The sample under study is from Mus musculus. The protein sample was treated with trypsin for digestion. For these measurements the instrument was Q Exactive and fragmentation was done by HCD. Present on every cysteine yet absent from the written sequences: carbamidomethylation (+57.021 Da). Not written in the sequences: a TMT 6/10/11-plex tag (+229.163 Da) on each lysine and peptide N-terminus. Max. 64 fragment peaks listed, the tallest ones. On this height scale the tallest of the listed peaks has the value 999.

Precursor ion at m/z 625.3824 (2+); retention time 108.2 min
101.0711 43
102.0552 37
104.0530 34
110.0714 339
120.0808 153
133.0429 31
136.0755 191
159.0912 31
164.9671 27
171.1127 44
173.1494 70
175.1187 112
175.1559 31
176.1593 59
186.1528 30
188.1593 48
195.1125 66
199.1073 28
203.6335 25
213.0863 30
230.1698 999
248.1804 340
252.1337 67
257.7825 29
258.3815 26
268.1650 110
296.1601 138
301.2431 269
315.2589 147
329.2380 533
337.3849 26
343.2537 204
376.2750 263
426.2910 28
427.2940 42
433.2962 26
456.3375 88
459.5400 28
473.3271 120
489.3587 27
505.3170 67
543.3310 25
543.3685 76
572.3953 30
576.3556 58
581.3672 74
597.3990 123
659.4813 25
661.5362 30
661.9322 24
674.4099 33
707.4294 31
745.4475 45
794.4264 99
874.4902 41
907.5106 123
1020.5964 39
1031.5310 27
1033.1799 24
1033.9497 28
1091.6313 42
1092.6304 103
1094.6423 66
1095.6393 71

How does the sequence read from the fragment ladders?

Precursor m/z 625.3824, charge 2+, neutral mass 1248.750 Da.

y ions read from the C-terminal end; the starting point is water plus a proton (19.018):
y1 376.2750: +357.2572 = K(+229.16)
y2 505.3170: +129.0420 = E
y3 576.3556: +71.0386 = A
y5 794.4264: +218.0708 = a mass that would fit A + M(+15.99), or M + S
y6 907.5106: +113.0842 = L/I
Gap between the last y ion and the whole peptide (MH+): 342.25 = L/I with the terminal +229.16

Take a proton (1.007) as the start and read the b series from the N-terminus:
b1 343.2537: +342.2464 = L/I with the terminal +229.16
b2 456.3375: +113.0838 = L/I
b3 543.3685: +87.0310 = S
b4 674.4099: +131.0414 = M
b5 745.4475: +71.0376 = A
b6 874.4902: +129.0427 = E
From the last b ion to the whole peptide (MH+, less water): 357.26 = K(+229.16)

Peptide match ILSMAEK; calc. mass 1248.752 Da. Note that the steps do not separate L from I.

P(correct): 99%
Fragment assignments:
- 102.0552: Imm-E
- 104.0530: Imm-M
- 230.1698: cleaved tag
- 315.2589: a1
- 343.2537: b1
- 376.2750: y1
- 456.3375: b2
- 505.3170: y2
- 543.3685: b3
- 576.3556: y3
- 674.4099: b4
- 745.4475: b5
- 794.4264: y5
- 874.4902: b6
- 907.5106: y6